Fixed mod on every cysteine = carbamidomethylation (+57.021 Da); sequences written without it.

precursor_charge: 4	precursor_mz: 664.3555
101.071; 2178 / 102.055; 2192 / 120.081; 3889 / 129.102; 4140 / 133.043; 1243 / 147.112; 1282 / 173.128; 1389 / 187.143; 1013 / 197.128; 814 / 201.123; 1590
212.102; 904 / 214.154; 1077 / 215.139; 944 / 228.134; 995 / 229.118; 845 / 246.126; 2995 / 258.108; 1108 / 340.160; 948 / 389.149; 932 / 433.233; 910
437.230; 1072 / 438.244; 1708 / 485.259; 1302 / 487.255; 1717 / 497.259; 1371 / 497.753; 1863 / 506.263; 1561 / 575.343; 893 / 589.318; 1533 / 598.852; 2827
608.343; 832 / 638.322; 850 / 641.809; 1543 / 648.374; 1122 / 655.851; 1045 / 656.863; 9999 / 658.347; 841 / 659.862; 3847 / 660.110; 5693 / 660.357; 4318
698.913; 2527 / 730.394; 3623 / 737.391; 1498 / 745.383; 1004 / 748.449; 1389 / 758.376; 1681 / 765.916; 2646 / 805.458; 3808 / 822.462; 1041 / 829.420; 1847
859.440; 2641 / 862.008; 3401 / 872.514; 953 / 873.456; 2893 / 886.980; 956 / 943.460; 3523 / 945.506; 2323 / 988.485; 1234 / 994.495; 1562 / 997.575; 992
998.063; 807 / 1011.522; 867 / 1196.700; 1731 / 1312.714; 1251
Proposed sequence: QIERQVQELAFPGSAQDVERLLK
Posterior probability: 90%
Modified residues: none; Calculated mass: 2653.4188 Da; Precursor mass error: -9.7 ppm; Cleavages seen: 9 of 22; Order not fixed by the main ion series: Q1-Q7, G13-Q16, D17-R20
Peaks accounted for:
y1: 147.112
y3^2: 187.143
y7: 872.514
y11^2: 608.343
y12: 1312.714
y12^2: 656.863
y12^3: 438.244
y13^2: 730.394
y14^2: 765.916
y15^2: 822.462
y16^2: 886.980
b8: 1011.522
b8^2: 506.263
y1-18: 129.102
b5-17: 638.322
b6-17: 737.391
b7-17^2: 433.233
b8-17: 994.495
b8-18^2: 497.259
b8-17^2: 497.753
b10-18^2: 589.318
a1: 101.071
a2: 214.154
precursor-18^4: 659.862
precursor-17^4: 660.110
int. VE-28: 201.123
int. QV: 228.134
int. VE: 229.118
int. QE: 258.108
immonium E: 102.055
immonium F: 120.081
precursor-17^4 iso1: 660.357
Likely interfering peptide: FRLPEDANPNQISCTLENGVLNVTVPKVEKKPENK [z=6] - b6 758.376, b7 829.420, b8 943.460, y10 1196.700

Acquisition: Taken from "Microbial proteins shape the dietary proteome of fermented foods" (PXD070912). The sample: material: tempeh; extract: SDS lysate, S-Trap tryptic peptides. Digestion enzyme: trypsin. The instrument in this experiment was Orbitrap Exploris 480; ions were fragmented by HCD.